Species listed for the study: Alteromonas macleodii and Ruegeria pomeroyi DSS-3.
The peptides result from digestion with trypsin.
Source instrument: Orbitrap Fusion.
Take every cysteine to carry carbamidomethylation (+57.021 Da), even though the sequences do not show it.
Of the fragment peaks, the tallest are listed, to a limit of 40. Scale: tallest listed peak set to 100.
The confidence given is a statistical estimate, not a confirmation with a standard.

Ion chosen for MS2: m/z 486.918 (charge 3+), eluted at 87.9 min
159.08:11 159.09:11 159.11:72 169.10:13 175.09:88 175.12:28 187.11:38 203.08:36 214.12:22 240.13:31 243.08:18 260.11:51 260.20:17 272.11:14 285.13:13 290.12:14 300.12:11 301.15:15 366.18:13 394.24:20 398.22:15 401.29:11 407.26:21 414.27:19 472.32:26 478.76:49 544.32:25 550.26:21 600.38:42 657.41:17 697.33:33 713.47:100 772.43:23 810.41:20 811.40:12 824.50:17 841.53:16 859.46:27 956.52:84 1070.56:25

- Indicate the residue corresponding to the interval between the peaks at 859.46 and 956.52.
  Measured gap 97.06 versus residue mass 97.05: a match to proline (P).

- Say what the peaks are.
  m/z 260.20: y2 +IK
m/z 407.26: y3 +F
m/z 544.32: y4 +H
m/z 657.41: y5 +L
m/z 772.43: y6 +D
m/z 859.46: y7 +S
m/z 956.52: y8 +P
m/z 478.76: y8++
m/z 1070.56: y9 +N
m/z 203.08: b2 +MA
m/z 290.12: b3 +S
m/z 272.11: b3-H2O
m/z 175.09: a2
m/z 300.12: internal PSD
m/z 301.15: internal SVN
m/z 366.18: internal DLH
m/z 398.22: internal LHF
m/z 550.26: internal PSDLH
m/z 697.33: internal PSDLHF

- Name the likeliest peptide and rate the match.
  MASVNPSDLHFIK (confident)

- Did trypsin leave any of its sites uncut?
  No missed sites.